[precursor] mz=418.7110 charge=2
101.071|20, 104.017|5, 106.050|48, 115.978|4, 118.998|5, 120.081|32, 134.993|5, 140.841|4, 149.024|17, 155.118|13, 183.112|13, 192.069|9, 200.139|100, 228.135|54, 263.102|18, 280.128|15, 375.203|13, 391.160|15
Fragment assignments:
ion	m/z
Q immonium	101.071
y1	106.050
F immonium	120.081
a2	200.139
b2	228.135
int(FD)	263.102
b3	375.203
int(FDQ)	391.160
Sequence: NIFDQLS
Probability correct: 70%
Precursor neutral mass: 835.407 Da

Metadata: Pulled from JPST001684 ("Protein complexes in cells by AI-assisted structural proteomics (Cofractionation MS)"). Taxon: Bacillus subtilis subsp. subtilis str. 168. Experimental condition: strain: 168. Digestion of the proteins employed trypsin. Instrument | Q Exactive.